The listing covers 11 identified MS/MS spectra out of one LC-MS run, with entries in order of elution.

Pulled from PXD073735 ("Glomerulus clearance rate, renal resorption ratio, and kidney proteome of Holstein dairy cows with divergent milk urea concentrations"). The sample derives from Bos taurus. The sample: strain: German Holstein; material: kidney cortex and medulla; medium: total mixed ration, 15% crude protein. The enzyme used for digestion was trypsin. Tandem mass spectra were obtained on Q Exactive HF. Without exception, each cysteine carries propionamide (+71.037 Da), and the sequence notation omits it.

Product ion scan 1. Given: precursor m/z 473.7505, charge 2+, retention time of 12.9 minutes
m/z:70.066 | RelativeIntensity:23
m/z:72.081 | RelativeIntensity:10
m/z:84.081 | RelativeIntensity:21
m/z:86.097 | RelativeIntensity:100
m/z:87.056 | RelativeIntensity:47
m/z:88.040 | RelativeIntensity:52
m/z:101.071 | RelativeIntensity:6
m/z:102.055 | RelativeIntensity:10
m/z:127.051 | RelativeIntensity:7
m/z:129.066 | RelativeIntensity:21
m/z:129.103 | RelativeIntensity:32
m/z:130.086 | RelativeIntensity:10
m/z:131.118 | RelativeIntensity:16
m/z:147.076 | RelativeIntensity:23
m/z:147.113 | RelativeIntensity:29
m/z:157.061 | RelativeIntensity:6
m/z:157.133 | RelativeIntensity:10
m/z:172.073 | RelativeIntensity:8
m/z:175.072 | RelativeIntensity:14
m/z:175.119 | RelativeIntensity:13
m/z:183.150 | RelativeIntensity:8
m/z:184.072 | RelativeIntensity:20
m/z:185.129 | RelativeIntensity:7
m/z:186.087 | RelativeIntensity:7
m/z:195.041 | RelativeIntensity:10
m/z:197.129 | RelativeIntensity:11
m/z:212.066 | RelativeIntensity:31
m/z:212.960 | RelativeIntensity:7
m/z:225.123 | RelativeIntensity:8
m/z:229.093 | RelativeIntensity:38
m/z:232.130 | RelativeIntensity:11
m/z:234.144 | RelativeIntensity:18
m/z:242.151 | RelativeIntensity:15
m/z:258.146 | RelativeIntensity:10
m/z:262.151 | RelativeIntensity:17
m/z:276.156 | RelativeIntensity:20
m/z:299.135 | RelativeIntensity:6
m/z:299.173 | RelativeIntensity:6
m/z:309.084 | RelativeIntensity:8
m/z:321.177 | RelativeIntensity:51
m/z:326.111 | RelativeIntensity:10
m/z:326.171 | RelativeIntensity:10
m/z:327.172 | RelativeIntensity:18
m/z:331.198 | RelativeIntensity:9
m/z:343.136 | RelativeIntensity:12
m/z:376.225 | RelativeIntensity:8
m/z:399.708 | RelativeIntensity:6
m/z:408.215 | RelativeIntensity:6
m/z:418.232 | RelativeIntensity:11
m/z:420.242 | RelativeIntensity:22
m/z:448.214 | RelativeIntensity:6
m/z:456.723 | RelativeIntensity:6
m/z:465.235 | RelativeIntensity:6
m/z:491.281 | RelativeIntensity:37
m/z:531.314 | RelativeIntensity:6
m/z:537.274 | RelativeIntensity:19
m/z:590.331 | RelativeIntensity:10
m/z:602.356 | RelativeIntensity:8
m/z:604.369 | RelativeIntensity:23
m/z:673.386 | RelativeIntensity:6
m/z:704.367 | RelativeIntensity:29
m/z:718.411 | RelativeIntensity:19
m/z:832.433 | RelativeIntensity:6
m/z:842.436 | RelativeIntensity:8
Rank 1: NNNLAVSSK (0.99)
Mass error: -1.6 ppm; Precursor neutral mass: 945.486 Da
Fragment annotation:
72.081 imm(V)
84.081 imm(K-NH3)
86.097 imm(L/I)
87.056 a1
129.103 y1-H2O
130.086 y1-NH3
147.076 internal-SS-CO
147.113 y1
157.061 internal-SS-H2O
157.133 internal-LA-CO
175.072 internal-SS
185.129 internal-LA
212.066 b2-NH3
229.093 b2
234.144 y2
258.146 internal-AVS
299.173 internal-NLA
321.177 y3
326.111 b3-NH3
343.136 b3
408.215 y8-NH3²⁺
420.242 y4
465.235 prec-NH3²⁺
491.281 y5
604.369 y6
718.411 y7

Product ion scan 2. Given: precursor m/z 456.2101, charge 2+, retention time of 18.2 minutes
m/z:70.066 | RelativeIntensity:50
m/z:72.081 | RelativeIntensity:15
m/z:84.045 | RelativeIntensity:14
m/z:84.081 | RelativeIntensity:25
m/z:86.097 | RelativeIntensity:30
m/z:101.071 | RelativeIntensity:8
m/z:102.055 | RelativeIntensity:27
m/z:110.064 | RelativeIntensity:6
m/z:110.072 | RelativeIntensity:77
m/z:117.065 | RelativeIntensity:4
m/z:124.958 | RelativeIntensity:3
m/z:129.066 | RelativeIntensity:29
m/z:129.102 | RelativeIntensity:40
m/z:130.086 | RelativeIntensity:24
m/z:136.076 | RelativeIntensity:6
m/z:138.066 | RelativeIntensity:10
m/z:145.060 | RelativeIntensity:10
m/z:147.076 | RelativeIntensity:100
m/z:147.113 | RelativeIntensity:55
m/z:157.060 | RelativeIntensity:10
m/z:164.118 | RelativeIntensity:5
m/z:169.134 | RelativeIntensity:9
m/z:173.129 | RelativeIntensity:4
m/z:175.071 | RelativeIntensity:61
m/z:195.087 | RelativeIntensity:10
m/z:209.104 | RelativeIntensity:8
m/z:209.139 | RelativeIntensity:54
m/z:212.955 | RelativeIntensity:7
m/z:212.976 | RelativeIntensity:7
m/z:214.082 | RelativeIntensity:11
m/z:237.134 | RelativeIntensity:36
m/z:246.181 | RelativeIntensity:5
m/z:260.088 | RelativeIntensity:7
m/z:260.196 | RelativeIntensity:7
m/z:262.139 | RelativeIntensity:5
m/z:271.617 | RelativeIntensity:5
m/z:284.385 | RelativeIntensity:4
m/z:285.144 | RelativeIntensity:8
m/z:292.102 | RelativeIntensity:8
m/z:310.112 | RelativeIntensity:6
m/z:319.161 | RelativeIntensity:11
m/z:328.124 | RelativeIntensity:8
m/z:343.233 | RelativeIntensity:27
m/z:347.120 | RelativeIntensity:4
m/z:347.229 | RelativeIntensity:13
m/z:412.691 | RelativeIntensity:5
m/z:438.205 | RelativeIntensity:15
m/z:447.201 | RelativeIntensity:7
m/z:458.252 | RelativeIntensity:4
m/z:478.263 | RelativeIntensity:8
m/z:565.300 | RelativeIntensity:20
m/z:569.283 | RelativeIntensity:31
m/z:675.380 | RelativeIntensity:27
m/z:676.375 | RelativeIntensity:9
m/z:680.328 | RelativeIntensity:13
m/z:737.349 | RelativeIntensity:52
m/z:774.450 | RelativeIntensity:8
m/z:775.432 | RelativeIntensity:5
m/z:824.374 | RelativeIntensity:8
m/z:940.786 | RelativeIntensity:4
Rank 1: SSGDSMSLK (0.99)
Mass error: -1.0 ppm; Precursor neutral mass: 910.406 Da
Fragment annotation:
84.081 imm(K-NH3)
86.097 imm(L/I)
129.102 y1-H2O
130.086 y1-NH3
147.076 a2
147.113 y1
157.060 b2-H2O
175.071 b2
214.082 b3-H2O
260.088 internal-SGD
260.196 y2
347.120 b4
347.229 y3
412.691 y8²⁺
447.201 prec-H2O²⁺
478.263 y4
565.300 y5
680.328 y6
737.349 y7
824.374 y8
Likely also present: HVFGQPVK (2+, m/z 456.26): b2 237.134, y2 246.181, y3 343.233, b5 569.283, y6 675.380, y7 774.450

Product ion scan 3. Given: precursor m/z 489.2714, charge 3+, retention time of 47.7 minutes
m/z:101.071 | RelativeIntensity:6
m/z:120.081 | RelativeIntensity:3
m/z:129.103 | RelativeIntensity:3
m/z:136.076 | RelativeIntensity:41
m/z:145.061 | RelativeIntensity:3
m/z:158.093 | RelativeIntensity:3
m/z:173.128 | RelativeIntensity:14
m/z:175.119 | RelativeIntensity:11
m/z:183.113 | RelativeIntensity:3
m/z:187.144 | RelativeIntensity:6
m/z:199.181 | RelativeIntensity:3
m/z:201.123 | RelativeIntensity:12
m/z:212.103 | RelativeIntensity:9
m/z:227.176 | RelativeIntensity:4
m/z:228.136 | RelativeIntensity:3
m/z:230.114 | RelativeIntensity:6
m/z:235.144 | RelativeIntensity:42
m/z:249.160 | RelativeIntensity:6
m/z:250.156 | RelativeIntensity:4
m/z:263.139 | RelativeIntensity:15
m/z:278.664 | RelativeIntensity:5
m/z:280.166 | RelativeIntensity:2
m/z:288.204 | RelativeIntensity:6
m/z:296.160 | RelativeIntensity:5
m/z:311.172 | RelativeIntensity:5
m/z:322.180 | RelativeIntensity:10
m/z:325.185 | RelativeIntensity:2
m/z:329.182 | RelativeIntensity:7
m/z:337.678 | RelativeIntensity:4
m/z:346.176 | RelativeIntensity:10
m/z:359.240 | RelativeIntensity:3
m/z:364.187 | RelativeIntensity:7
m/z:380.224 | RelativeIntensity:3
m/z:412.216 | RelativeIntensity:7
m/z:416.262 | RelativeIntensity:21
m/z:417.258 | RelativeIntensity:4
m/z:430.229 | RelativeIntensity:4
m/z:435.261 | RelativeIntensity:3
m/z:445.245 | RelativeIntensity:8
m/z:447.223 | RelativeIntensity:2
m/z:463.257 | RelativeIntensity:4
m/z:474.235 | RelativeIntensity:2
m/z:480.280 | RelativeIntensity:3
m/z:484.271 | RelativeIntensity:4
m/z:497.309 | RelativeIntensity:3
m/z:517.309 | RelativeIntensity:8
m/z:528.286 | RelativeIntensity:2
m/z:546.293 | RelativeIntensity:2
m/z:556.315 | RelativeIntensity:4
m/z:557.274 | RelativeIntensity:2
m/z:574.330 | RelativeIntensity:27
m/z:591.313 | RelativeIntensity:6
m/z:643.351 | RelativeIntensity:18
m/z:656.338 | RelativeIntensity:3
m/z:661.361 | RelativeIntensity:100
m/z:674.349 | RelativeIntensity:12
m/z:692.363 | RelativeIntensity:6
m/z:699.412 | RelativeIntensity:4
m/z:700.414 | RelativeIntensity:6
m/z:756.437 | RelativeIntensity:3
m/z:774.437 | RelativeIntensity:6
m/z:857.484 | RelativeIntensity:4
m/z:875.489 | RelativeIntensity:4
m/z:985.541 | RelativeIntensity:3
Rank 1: YVTVQTISGTGALR (0.99)
Mass error: -0.9 ppm; Precursor neutral mass: 1464.792 Da
Fragment annotation:
101.071 imm(Q)
136.076 imm(Y)
145.061 internal-SG
158.093 y1-NH3
173.128 internal-VT-CO
175.119 y1
183.113 internal-VT-H2O
201.123 internal-VT
212.103 internal-QT-H2O
228.136 internal-VQ
230.114 internal-QT
235.144 a2
250.156 y5-H2O²⁺
263.139 b2
278.664 y6-H2O²⁺
288.204 y2
311.172 internal-TVQ-H2O
322.180 y7-H2O²⁺
329.182 internal-TVQ
346.176 b3-H2O
359.240 y3
364.187 b3
416.262 y4
430.229 internal-TVQT
435.261 a4
445.245 b4-H2O
463.257 b4
517.309 y5
556.315 y6-H2O
574.330 y6
591.313 b5
643.351 y7-H2O
661.361 y7
674.349 b6-H2O
692.363 b6
756.437 y8-H2O
857.484 y9-H2O
875.489 y9
985.541 y10-H2O

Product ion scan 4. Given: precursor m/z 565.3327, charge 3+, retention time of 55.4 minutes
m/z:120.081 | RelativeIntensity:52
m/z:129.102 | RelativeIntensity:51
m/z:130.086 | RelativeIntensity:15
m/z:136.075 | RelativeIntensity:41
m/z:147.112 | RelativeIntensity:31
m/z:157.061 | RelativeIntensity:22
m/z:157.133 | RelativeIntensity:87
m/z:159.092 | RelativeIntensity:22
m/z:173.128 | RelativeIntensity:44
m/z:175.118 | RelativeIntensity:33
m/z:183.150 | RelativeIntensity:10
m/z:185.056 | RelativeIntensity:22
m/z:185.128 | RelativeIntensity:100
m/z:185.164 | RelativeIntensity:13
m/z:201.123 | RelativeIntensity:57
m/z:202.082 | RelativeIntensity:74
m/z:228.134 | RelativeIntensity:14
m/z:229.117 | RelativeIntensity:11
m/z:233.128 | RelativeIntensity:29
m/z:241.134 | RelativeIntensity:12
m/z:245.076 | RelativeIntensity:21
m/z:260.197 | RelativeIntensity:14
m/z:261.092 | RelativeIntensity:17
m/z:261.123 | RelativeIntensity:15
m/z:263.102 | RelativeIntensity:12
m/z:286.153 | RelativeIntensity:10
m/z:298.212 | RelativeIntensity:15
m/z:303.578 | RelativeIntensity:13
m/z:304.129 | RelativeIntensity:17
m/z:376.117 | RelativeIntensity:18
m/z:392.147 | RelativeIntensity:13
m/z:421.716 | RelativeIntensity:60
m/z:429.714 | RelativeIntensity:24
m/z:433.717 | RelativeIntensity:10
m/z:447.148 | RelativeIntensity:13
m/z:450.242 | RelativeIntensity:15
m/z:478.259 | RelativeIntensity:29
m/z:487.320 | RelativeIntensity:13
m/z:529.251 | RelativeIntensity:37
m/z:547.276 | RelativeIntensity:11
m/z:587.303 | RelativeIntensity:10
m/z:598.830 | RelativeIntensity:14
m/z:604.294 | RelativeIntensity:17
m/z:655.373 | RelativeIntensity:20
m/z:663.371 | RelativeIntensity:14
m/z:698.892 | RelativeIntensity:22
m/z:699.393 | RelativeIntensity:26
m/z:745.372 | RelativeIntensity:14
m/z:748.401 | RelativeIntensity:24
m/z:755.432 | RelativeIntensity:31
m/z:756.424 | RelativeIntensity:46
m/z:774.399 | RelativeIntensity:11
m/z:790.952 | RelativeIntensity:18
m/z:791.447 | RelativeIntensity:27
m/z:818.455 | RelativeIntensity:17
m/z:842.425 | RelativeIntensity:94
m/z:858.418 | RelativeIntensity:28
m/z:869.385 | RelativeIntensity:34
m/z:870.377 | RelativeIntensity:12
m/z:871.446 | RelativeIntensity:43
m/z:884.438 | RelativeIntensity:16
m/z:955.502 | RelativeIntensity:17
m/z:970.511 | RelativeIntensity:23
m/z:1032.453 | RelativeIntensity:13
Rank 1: IALALNKVDGPDVQIK (0.99)
Mass error: -0.7 ppm; Precursor neutral mass: 1692.976 Da
Fragment annotation:
129.102 y1-H2O
130.086 y1-NH3
147.112 y1
157.133 a2
185.128 b2
260.197 y2
298.212 b3
487.320 y4
663.371 y12²⁺
698.892 y13²⁺
699.393 y6
755.432 y14²⁺
756.424 y7
790.952 y15²⁺
791.447 y15²⁺ 13C
871.446 y8
970.511 y9

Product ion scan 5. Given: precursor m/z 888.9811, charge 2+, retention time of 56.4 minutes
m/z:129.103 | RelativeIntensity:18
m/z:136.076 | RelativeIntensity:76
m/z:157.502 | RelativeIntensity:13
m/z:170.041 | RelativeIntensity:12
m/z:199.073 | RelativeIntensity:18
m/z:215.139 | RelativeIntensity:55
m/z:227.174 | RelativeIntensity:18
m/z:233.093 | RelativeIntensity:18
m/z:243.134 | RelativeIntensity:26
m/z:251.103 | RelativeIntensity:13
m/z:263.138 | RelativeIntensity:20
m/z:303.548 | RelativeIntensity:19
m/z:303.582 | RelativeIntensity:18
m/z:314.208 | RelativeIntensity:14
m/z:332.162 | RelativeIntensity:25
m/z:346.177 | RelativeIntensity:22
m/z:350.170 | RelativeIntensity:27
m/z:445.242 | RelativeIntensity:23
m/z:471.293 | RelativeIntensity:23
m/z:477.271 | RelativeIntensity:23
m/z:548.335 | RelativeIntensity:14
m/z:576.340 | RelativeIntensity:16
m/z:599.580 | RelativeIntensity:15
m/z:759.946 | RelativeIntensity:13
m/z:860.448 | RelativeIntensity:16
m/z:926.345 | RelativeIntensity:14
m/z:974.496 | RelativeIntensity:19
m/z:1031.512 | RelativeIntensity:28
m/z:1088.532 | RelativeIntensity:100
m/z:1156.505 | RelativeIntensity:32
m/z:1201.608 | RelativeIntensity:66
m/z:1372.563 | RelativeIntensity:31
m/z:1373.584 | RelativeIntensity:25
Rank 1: VYSLLLGGGGGGSSTGPAVK (0.90)
Mass error: +3.3 ppm; Precursor neutral mass: 1775.948 Da
Fragment annotation:
129.103 y1-H2O
136.076 imm(Y)
227.174 internal-LL
233.093 internal-YS-H2O
251.103 internal-YS
263.138 b2
314.208 internal-SLL
332.162 b3-H2O
350.170 b3
445.242 b4-H2O
471.293 y5
477.271 internal-YSLL
576.340 b5
860.448 y10
974.496 y12
1031.512 y13
1088.532 y14
1201.608 y15

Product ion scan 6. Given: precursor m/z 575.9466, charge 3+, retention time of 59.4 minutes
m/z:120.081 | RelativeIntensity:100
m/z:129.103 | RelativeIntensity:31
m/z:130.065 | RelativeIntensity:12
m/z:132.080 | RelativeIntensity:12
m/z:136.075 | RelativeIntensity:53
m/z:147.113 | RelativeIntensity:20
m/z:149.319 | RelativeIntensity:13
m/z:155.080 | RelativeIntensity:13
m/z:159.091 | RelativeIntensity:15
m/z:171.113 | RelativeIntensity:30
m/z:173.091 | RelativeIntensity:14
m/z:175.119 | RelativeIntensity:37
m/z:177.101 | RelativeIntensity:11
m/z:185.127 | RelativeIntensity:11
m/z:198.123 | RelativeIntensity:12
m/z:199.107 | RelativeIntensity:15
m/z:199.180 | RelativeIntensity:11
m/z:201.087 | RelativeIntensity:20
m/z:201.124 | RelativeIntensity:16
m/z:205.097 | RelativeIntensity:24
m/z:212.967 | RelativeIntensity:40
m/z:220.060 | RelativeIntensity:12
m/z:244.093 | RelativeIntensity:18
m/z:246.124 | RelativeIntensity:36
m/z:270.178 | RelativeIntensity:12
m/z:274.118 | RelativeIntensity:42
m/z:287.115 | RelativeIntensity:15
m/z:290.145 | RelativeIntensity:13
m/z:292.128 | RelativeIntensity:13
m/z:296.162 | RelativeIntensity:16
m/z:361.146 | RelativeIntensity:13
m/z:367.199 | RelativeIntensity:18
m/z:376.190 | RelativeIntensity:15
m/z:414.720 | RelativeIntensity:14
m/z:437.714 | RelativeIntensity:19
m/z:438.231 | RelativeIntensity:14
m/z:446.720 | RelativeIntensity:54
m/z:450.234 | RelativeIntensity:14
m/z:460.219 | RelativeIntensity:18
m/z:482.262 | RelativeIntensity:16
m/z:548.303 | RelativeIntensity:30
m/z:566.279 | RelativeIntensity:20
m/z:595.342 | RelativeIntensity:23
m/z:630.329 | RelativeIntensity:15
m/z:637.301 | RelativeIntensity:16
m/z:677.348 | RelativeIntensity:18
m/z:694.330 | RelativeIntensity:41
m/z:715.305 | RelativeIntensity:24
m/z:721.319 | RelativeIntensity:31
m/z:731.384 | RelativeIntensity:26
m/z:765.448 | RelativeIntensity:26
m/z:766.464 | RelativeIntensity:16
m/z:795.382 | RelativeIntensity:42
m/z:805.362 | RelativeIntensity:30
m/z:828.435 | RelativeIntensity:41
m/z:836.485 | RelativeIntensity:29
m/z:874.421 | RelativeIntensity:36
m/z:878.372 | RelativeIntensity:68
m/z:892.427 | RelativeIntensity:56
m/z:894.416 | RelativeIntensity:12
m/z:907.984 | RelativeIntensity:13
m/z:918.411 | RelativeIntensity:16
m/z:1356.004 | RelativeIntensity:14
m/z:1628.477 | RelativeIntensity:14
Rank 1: FGSSVAGDIPTGFM(ox)APR (0.99)
Mass error: -0.7 ppm; Precursor neutral mass: 1724.818 Da
Fragment annotation:
120.081 imm(F)
175.119 y1
177.101 a2
205.097 b2
244.093 internal-AGD
274.118 b3-H2O
292.128 b3
361.146 b4-H2O
414.720 y8-CH4SO²⁺
437.714 y8-H2O²⁺
446.720 y8²⁺
460.219 b5-H2O
637.301 y5
694.330 y6
721.319 b8
731.384 y7-CH4SO
795.382 y7
828.435 y8-CH4SO
874.421 y8-H2O
892.427 y8
Likely also present: EALAAVLTYAK (2+, m/z 575.33): y1 147.113, b2 201.087, y4 482.262, y5 595.342, y7 765.448, y8 836.485

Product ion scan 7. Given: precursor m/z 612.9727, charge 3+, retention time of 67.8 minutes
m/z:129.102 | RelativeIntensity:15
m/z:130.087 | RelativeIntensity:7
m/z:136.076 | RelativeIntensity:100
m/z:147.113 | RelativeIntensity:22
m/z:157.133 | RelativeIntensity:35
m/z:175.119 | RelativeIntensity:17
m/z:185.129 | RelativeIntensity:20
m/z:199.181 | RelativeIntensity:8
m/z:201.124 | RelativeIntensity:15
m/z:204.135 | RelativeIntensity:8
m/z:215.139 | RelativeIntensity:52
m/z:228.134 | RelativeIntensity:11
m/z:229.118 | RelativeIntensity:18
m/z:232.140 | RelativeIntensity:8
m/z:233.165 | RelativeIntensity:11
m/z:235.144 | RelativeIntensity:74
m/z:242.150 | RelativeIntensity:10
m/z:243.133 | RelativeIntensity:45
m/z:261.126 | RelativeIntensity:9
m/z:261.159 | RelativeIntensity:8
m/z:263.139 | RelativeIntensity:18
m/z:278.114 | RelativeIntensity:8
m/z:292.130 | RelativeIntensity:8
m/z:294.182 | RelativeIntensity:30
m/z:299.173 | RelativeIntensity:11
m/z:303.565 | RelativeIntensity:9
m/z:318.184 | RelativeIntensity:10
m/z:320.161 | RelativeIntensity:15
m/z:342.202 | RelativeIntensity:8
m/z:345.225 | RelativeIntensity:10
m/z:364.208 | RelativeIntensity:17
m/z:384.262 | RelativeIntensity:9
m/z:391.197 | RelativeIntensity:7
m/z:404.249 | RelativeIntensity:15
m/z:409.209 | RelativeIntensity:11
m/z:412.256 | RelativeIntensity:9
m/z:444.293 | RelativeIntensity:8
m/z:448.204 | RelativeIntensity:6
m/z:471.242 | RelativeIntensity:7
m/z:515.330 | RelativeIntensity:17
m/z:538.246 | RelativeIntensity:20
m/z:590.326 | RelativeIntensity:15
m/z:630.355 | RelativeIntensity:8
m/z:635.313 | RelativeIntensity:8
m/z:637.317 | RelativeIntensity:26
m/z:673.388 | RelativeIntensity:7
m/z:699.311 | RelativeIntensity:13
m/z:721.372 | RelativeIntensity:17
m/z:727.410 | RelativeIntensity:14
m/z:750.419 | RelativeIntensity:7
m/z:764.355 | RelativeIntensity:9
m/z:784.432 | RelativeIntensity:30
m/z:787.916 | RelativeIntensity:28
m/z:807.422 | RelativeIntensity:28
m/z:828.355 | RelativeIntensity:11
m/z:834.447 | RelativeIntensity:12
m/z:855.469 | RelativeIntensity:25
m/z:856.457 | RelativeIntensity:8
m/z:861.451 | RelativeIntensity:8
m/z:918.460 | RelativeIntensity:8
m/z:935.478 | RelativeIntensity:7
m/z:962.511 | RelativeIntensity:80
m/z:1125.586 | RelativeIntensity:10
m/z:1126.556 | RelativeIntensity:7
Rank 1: LEVELGNM(ox)QGLVEDFK (0.99)
Mass error: -0.7 ppm; Precursor neutral mass: 1835.896 Da
Fragment annotation:
129.102 y1-H2O
130.087 y1-NH3
147.113 y1
215.139 a2
243.133 b2
294.182 y2
299.173 internal-QGL
342.202 b3
391.197 y3-H2O
409.209 y3
471.242 b4
538.246 y4
637.317 y5
807.422 y7
918.460 y8-NH3
935.478 y8
Likely also present: VYGALMWSLGK (2+, m/z 612.83): y2 204.135, b2 263.139, b3 320.161, y4 404.249, y5 590.326, y6 721.372, y7 834.447, y9 962.511

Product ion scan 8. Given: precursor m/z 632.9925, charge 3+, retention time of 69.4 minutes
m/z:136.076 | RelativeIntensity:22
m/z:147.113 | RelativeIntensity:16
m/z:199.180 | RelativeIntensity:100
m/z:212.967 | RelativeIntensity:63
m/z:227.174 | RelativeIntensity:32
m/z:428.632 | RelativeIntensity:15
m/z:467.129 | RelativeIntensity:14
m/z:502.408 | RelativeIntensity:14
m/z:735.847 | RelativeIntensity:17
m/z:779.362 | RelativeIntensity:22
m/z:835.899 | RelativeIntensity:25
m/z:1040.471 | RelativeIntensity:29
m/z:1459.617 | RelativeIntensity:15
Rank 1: LILSTDTLDEFKEMNK (0.90)
Mass error: +0.3 ppm; Precursor neutral mass: 1895.956 Da
Fragment annotation:
147.113 y1
199.180 a2
227.174 b2
735.847 y12²⁺
779.362 y13²⁺
835.899 y14²⁺
1040.471 y8

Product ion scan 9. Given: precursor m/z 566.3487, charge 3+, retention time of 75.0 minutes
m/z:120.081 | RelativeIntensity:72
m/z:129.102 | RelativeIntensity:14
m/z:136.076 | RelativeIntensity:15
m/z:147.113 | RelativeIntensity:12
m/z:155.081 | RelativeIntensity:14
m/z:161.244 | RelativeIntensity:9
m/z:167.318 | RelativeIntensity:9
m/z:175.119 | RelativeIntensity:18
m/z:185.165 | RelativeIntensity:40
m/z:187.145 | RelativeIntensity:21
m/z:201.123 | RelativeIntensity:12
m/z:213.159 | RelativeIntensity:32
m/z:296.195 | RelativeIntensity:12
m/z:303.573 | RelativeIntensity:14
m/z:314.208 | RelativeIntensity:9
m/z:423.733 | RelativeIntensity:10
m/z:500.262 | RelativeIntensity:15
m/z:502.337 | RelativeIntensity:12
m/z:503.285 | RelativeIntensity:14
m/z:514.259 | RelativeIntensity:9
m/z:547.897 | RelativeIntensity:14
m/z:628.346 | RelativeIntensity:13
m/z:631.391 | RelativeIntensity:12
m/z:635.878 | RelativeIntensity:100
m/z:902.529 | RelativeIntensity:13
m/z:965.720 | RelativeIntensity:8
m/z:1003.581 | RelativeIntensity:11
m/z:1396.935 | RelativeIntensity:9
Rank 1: LVTLPGITSLAKSLGAR (0.99)
Mass error: -0.3 ppm; Precursor neutral mass: 1696.024 Da
Fragment annotation:
155.081 internal-PG
175.119 y1
185.165 a2
201.123 internal-VT
213.159 b2
296.195 b3-H2O
314.208 b3
503.285 y5
631.391 y6
635.878 y13²⁺
902.529 y9
1003.581 y10

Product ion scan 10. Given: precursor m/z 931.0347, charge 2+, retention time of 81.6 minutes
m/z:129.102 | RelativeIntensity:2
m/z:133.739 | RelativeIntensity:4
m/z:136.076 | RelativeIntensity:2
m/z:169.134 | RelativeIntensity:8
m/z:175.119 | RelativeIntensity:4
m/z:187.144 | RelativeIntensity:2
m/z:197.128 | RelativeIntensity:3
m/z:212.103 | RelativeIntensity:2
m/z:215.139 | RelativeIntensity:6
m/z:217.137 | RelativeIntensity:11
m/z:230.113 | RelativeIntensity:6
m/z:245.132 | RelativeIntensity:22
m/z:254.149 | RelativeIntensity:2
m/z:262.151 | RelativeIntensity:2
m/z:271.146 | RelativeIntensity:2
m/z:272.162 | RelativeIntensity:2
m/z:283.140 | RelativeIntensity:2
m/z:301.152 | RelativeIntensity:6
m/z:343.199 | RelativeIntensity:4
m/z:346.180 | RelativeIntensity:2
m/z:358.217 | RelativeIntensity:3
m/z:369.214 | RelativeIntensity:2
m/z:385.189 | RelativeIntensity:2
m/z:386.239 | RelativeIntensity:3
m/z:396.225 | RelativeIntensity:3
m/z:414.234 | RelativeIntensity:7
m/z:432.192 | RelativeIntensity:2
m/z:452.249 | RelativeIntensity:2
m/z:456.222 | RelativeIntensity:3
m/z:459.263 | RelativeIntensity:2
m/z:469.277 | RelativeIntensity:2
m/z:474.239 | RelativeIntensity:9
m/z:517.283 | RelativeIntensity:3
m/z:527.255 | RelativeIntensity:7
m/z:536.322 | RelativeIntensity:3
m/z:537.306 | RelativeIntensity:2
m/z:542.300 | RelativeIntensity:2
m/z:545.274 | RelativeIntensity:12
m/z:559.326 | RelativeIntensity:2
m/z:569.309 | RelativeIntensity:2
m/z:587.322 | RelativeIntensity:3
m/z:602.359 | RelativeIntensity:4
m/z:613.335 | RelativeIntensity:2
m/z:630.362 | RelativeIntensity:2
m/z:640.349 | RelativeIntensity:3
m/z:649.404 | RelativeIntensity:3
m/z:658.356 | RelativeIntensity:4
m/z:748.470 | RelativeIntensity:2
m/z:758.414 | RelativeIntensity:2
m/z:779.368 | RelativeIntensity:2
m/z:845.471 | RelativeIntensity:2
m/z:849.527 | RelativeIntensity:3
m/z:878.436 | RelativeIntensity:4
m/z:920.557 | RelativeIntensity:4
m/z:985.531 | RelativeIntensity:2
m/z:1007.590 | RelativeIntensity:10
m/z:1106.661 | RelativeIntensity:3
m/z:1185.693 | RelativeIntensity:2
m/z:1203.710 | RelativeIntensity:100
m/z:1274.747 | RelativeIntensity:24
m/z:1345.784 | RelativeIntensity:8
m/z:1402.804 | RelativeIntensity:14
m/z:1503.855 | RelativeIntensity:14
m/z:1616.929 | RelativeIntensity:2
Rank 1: LMITGAAPVSATVLTFLR (0.99)
Mass error: +0.3 ppm; Precursor neutral mass: 1860.055 Da
Fragment annotation:
169.134 internal-PV-CO
175.119 y1
187.144 internal-IT-CO
197.128 internal-PV
212.103 internal-TGA-H2O
215.139 internal-IT
217.137 a2
230.113 internal-TGA
245.132 b2
254.149 internal-ITG-H2O
272.162 internal-ITG
301.152 internal-TGAA
343.199 internal-ITGA
346.180 internal-MIT
358.217 b3
459.263 b4
536.322 y4
559.326 a6
569.309 b6-H2O
587.322 b6
602.359 y11²⁺
630.362 a7
640.349 b7-H2O
649.404 y5
658.356 b7
748.470 y6
849.527 y7
920.557 y8
1007.590 y9
1106.661 y10
1185.693 y11-H2O
1203.710 y11
1274.747 y12
1345.784 y13
1402.804 y14
1503.855 y15
1616.929 y16

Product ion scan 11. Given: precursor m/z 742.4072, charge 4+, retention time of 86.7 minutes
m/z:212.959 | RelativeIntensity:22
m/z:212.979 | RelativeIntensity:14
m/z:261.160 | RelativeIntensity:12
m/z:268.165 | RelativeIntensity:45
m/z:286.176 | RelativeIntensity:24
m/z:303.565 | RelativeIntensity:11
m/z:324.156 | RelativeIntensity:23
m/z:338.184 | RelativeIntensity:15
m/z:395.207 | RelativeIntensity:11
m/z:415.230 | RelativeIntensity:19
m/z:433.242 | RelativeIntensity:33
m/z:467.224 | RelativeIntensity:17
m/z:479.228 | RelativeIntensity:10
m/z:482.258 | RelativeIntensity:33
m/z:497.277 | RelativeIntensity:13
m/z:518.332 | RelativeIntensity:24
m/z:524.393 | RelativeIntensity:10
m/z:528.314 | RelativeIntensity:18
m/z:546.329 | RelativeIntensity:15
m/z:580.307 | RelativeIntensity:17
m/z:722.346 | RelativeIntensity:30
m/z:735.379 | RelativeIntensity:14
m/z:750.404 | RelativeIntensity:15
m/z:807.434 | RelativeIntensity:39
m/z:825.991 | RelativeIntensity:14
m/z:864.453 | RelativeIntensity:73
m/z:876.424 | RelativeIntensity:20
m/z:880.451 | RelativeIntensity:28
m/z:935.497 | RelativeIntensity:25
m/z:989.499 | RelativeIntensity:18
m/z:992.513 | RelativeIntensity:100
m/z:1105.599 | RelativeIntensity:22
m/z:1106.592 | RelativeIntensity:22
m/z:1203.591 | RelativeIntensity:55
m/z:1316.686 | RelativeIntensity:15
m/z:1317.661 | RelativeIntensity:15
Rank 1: ATLFLPPEPGPFPGIVDILGAGGGLLEYR (0.90)
Mass error: +1.5 ppm; Precursor neutral mass: 2965.600 Da
Fragment annotation:
261.160 internal-LF
268.165 b3-H2O
286.176 b3
324.156 internal-PPE
338.184 y2
415.230 b4-H2O
433.242 b4
467.224 y3
482.258 internal-PGIVD
518.332 a5
528.314 b5-H2O
546.329 b5
580.307 y4
750.404 y6
807.434 y7
864.453 y8
935.497 y9
992.513 y10
1105.599 y11
1316.686 y13-NH3